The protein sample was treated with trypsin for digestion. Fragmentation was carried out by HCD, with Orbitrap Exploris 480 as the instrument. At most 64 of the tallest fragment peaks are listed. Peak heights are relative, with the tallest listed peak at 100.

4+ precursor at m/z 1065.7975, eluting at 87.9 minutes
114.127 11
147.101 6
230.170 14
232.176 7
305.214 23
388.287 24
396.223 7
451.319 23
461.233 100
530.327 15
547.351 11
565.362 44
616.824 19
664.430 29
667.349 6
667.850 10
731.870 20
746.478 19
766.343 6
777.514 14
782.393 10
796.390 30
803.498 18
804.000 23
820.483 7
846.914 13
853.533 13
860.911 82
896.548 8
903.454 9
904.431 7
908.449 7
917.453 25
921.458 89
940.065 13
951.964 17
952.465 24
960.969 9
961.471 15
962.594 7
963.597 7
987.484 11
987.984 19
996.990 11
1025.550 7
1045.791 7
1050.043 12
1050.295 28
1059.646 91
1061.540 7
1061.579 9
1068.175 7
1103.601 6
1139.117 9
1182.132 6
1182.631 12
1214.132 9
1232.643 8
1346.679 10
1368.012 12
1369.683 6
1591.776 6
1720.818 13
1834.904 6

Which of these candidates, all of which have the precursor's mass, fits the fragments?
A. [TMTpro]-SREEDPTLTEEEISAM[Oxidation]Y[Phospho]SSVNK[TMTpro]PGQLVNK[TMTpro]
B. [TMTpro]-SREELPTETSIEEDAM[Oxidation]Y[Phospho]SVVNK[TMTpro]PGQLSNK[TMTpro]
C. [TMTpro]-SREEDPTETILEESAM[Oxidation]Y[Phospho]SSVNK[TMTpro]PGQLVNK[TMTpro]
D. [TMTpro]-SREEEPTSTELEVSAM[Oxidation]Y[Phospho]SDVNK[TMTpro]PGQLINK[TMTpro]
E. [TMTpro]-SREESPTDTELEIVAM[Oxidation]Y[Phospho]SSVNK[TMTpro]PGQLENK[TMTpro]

[TMTpro]-SREEDPTLTEEEISAM[Oxidation]Y[Phospho]SSVNK[TMTpro]PGQLVNK[TMTpro], labeled A. In terms of matched b and y ions, the counts are 25 for A, 7 for B, 18 for C, 4 for D and 2 for E.

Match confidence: fairly high, 85%
Other possibilities: [TMTpro]-SREEDPTLTEEEIS[Phospho]AM[Oxidation]YSSVNK[TMTpro]PGQLVNK[TMTpro] | very low, 15%
Ions assigned (best match): b5++ at 461.233 | y7+ at 1059.646 | b5+ at 921.458 | b12++ at 860.911 | y2+ at 565.362 | b11++ at 796.390 | y3+ at 664.430 | b13++ at 917.453 | b14-NH3++ at 952.465 | y1+ at 451.319 | y9++ M+1 at 804.000 | tag ion at 305.214 | b10++ at 731.870 | b8++ at 616.824 | y8++ at 746.478 | b15-NH3++ at 987.984 | y9++ at 803.498 | b14-H2O++ at 951.964 | b14++ M+1 at 961.471 | y7++ at 530.327 | y4+ at 777.514 | y12++ at 940.065 | b12+ at 1720.818 | y16-CH4SO++ M+1 at 1182.631 | y2-H2O+ at 547.351 | b15-H2O++ at 987.484 | b9++ M+1 at 667.850 | y13++ at 1061.579 | b5-H2O+ at 903.454 | y16++ at 1214.132 | b14++ at 960.969 | y11++ at 896.548 | b8+ at 1232.643 | PGQL internal at 396.223 | b13-H2O++ at 908.449 | y6+ M+1 at 963.597 | precursor-NH3++++ at 1061.540 | y6+ at 962.594 | b5-NH3+ at 904.431 | b9++ at 667.349 | y16-CH4SO++ at 1182.132 | b11+ at 1591.776